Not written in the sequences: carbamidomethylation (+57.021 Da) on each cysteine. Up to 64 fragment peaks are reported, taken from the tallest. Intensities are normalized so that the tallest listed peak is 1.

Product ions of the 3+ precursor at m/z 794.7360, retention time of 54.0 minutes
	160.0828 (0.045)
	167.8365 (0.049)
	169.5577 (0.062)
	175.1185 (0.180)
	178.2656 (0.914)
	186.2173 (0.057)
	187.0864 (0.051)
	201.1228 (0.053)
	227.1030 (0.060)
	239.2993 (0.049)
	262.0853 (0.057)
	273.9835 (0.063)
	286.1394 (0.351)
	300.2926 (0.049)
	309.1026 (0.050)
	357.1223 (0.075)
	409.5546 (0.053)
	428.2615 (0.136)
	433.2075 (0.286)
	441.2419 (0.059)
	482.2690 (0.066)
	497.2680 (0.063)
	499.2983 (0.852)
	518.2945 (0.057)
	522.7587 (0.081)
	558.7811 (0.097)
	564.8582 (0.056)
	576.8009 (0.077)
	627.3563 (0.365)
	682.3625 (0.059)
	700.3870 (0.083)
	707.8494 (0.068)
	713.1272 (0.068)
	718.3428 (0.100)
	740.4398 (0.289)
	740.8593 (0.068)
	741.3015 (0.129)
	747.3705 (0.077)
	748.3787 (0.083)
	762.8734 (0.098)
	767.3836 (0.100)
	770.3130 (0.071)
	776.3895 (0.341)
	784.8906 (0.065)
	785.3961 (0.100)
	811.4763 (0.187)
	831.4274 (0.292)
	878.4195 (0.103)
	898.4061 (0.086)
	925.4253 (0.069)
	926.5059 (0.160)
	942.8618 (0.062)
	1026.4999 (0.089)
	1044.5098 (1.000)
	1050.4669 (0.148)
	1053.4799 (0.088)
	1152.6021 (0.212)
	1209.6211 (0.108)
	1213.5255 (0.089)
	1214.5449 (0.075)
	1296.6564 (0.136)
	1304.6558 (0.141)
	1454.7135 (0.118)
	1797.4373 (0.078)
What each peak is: y1 (175.1185), y4 (499.2983), y5 (627.3563), y6 (740.4398), y7 (811.4763), y8 (926.5059), y10 (1152.6021), y10^2 (576.8009), y11 (1209.6211), y12 (1296.6564), y14 (1454.7135), y15^2 (776.3895), b6 (718.3428), b7 (831.4274), b17^2 (878.4195), y4-17 (482.2690), y15-18^2 (767.3836)
Potential peptides:
1) MKEESLLPGTSGPEDALQPVQR 99%
Modified residues: none
Elemental formula: C101H168N28O36S
Precursor mass error: -1.5 ppm
Backbone bonds with an ion: 12 of 21
Protein match: A-kinase anchoring protein 12 (AKAP12, A0A2I3LMR5)
Protein positions: 945-966
Order taken from the database: M1-L6, G9-T10, P13-E14, P19-Q21

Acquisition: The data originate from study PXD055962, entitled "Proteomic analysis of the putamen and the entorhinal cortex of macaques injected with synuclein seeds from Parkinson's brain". Conditions of this sample: organism: Papio (baboon). Digestion enzyme: trypsin. Acquisition details: instrument Orbitrap Fusion Lumos, fragmentation HCD.